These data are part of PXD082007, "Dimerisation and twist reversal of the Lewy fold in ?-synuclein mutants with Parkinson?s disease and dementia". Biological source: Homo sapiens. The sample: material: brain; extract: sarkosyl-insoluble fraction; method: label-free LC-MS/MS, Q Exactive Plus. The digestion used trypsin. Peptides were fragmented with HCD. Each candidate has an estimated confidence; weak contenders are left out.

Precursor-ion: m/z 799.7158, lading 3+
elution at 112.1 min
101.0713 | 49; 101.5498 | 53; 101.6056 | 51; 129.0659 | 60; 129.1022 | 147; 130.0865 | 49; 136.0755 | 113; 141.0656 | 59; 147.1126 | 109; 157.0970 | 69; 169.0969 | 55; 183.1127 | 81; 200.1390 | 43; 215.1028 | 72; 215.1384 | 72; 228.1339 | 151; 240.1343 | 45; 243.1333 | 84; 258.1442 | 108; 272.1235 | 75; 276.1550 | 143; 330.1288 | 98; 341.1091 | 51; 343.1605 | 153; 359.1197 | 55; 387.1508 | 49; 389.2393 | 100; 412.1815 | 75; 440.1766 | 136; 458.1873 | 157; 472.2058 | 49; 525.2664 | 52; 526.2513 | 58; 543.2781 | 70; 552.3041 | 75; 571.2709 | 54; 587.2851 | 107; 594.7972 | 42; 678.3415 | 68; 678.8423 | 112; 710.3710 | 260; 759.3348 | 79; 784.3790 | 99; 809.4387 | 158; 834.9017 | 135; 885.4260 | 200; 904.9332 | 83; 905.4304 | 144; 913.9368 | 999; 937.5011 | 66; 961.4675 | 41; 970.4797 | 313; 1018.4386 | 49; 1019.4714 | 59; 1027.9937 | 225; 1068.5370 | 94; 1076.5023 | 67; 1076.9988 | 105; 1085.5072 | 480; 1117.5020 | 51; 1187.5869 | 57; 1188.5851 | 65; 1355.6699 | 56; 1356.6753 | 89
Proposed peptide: AGVDDLGTTGRGNDMQVGTYIEK [0.99]
PTMs: none | Mass error: -0.9 ppm | Bond coverage: 16 of 22 | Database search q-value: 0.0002 | Protein match: NADH-ubiquinone oxidoreductase 75 kDa subunit, mitochondrial (NDUFS1, P28331) | Residues: 190-212 | Organism: Homo sapiens | Observed mass: 2396.126 Da | Specificity: one end was not made by the enzyme | Order taken from the database: A1-G2, G10-D14, G18-T19
Ion assignments:
ion	m/z
a2+	101.07
b2+	129.07
y1-H2O+	129.10
y1-NH3+	130.09
imm(Y)	136.08
y1+	147.11
internal GV	157.10
a3+	200.14
internal VD	215.10
internal IE-CO	215.14
b3+	228.13
internal IE	243.13
y2-H2O+	258.14
internal GVD	272.12
y2+	276.16
internal VDD	330.13
b4+	343.16
internal GVDD	387.15
y3+	389.24
b5-H2O+	440.18
b5+	458.19
a6+	543.28
y4+	552.30
b6+	571.27
y6+	710.37
y14++	784.38
y7+	809.44
y15++	834.90
y16++	885.43
y17-H2O++	904.93
y17-NH3++	905.43
y17++	913.94
y8+	937.50
y18-H2O++	961.47
y18++	970.48
y19-NH3++	1019.47
y19++	1027.99
y9+	1068.54
y20-H2O++	1076.50
y20-NH3++	1077.00
y20++	1085.51
b22-NH3++	1117.50